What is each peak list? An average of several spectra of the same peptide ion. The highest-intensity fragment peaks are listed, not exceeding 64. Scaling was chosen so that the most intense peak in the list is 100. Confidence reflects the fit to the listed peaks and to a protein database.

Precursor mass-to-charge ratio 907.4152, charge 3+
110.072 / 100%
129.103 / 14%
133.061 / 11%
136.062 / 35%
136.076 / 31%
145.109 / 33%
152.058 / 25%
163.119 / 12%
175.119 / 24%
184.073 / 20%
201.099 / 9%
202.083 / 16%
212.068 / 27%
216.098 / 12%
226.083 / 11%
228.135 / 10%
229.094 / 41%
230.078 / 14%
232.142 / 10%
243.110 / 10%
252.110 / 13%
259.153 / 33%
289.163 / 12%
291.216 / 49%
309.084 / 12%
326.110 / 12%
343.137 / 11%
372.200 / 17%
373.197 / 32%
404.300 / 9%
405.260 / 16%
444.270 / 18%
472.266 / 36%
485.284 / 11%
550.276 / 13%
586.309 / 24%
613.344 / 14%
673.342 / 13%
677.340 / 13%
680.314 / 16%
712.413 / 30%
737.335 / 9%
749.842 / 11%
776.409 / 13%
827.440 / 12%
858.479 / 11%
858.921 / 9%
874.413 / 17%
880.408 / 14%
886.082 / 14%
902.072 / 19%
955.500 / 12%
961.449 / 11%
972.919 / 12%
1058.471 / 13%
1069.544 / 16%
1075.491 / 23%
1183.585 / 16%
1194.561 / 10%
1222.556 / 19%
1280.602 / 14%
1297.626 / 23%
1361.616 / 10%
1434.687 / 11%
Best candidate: (itraq4)-NNVNSSNSNFHNNNQDVQIM(ox)NR - secure, 99%
Intensity explained: 59%; Cleavages seen: 15 of 21; Protein: Protein DOP1 homolog PFC0245c (PFC0245c, O97239); Protein positions: 2298-2319; Taxon: Plasmodium falciparum; Residues the ladder does not order: S6-N7, N13-D16, Q18-M20
Peak labels: Imm-H 110.072 | b3 472.266 | tag ion 145.109 | b1 259.153 | b2 373.197 | y6-CH4SO 712.413 | y1 175.119 | b4 586.309 | b9 1075.491 | y11-CH4SO 1297.626 | b10 1222.556 | a3 444.270 | b7 874.413 | y3-CH4SO 372.200 | y10-CH4SO 1183.585 | b11²⁺ 680.314 | y9-CH4SO 1069.544 | p-CH4SO³⁺ 886.082 | y14²⁺ 880.408 | y5-CH4SO 613.344 | y6 776.409 | y5 677.340 | b5 673.342 | b9-NH3 1058.471 | y8-CH4SO 955.500 | b16²⁺ 972.919 | y7-CH4SO 827.440 | y2 289.163 | b8 961.449 | internal NNN 343.137 | y12-CH4SO 1434.687 | y12²⁺ 749.842 | y4-CH4SO 485.284 | a10 1194.561 | y11 1361.616 | b12²⁺ 737.335

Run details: The sample was obtained from Plasmodium falciparum. Tandem mass spectra were obtained by HCD.